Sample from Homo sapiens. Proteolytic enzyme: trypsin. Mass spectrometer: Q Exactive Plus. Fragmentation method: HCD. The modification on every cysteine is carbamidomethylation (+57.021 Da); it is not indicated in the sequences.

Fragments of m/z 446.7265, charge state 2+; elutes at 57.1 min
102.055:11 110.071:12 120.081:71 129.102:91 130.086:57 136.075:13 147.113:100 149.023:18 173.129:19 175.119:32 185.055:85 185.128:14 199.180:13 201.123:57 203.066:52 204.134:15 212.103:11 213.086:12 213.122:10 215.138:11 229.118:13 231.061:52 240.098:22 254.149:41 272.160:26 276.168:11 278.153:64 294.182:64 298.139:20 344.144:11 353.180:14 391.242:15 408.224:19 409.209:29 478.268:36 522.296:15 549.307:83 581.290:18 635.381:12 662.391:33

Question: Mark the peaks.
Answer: y1 at 147.11, y2 at 278.15, y3 at 391.24, y4 at 478.27, y5 at 549.31, y6 at 662.39, b2 at 231.06, b3 at 344.14, y1-H2O at 129.10, y1-NH3 at 130.09, a2 at 203.07, internal-LAS-H2O at 254.15, internal-LAS at 272.16

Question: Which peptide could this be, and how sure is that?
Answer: DDLASIMK
Est. probability: 0.99
Lower-ranked matches: none found

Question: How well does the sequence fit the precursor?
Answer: Calculated m/z: 446.7259; error: +1.4 ppm.

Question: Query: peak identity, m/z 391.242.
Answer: m/z 391.242 is labelled y3, which refers to the last 3 residues (IMK), charge 1+.

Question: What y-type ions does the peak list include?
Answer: y1, y2, y3, y4, y5 and y6.